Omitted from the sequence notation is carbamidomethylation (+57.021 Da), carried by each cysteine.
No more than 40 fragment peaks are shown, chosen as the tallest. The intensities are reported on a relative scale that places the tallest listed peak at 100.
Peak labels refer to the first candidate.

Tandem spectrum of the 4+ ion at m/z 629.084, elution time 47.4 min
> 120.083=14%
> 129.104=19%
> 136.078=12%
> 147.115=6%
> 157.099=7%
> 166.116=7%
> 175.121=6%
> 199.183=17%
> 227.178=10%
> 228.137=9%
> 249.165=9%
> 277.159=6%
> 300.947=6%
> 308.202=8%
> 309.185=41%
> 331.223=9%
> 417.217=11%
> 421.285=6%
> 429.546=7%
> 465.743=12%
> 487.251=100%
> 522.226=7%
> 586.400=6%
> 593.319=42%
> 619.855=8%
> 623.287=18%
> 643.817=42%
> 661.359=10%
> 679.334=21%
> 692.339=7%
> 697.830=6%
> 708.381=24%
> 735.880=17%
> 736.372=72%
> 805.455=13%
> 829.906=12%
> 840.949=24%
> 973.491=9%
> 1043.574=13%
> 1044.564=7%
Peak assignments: y1 +R 175.12 | y2 +R 331.22 | y2++ 166.12 | y9 973.49 | y9++ 487.25 | y12++ +PTD 643.82 | y12+++ 429.55 | y13++ +A 679.33 | y14++ +L 735.88 | y16++ +PL 840.95 | y17+++ +P 593.32 | b5 623.29 | b6 +L 736.37 | b7++ +P 417.22 | b8++ +P 465.74 | b9 +L 1043.57 | a6 708.38 | internal LL-CO 199.18 | internal LL 227.18 | internal LPP 308.20 | internal LPPL 421.29 | immonium Y 136.08
Proposed sequence: RSYDTLPPLLAPTDPGSATNDRR
Match confidence: very strong
Modifications: none; Theoretical neutral mass: 2512.2670 Da; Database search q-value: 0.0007; Protein match: 2,3-bisphosphoglycerate-dependent phosphoglycerate mutase (gpmA, A0A2R8A334); Protein's organism: Carnobacterium divergens; Precursor neutral mass: 2512.307 Da; Residues the ladder does not order: R1-T5, P12-D14, P15-D21

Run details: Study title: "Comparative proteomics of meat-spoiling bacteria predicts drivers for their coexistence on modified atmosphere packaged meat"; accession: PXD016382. Sample details: material: bacterial cells; medium: meat simulation medium; time: exponential growth phase. Protease used: trypsin. These are HCD spectra acquired on Q Exactive HF-X.